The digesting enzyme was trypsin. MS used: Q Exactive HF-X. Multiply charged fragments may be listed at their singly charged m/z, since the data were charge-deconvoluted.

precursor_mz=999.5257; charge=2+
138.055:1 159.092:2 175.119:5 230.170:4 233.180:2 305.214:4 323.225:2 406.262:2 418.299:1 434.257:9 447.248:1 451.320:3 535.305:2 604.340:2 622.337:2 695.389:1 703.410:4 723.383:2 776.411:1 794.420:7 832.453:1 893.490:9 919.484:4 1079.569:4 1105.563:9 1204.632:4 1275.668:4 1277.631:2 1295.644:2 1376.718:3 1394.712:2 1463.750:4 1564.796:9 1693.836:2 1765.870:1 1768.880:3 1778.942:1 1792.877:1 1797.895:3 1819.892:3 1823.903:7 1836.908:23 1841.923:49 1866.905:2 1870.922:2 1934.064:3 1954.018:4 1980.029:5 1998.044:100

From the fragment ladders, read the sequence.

The 2+ precursor ion, m/z 999.5257, has neutral mass 1997.037 Da.

In the y series, reading runs from the C-terminus and begins at water plus a proton (19.018):
y1 175.119: +156.101 = R
y? 604.340: +429.221 = a gap (residues unknown)
y? 703.410: +99.070 = V
y? 832.453: +129.043 = E
y? 919.484: +87.031 = S
y? 1105.563: +186.079 = W
y? 1204.632: +99.069 = V
y? 1275.668: +71.036 = A
y? 1376.718: +101.050 = T
y? 1463.750: +87.032 = S
y? 1564.796: +101.046 = T
What remains between the final y ion and the whole peptide (MH+)? 433.25 = E with the terminal +304.21

Start at 1.007 (a proton) and follow the b series from the N-terminus:
b1 434.257: +433.250 = E with the terminal +304.21
b2 535.305: +101.048 = T
b3 622.337: +87.032 = S
b4 723.383: +101.046 = T
b5 794.420: +71.037 = A
b6 893.490: +99.070 = V
b7 1079.569: +186.079 = W
b9 1295.644: +216.075 = a gap consistent with D + T, or E + S
b10 1394.712: +99.068 = V

Partial sequence: (tmtpro)-ETSTAVWSEV{429.221}R.

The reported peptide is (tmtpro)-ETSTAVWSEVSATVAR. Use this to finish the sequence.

The gap of 429.221 is SATVA, calculated 429.222.
The peptide's calculated mass is 1997.039 Da.

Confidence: confident, 99%
Peak identities: 175.119 (y1 +R), 604.340 (y6), 703.410 (y7 +V), 832.453 (y8 +E), 919.484 (y9 +S), 1105.563 (y10 +W), 1204.632 (y11 +V), 1275.668 (y12 +A), 1376.718 (y13 +T), 1463.750 (y14 +S), 1564.796 (y15 +T), 434.257 (b1 +(tmtpro)-E), 535.305 (b2 +T), 622.337 (b3 +S), 723.383 (b4 +T), 794.420 (b5 +A), 893.490 (b6 +V), 1079.569 (b7 +W), 1295.644 (b9 +SE), 1394.712 (b10 +V), 776.411 (b5-H2O), 1277.631 (b9-H2O), 406.262 (a1), 695.389 (a4), 1998.044 (p), 159.092 (immonium W), 305.214 (whole tag)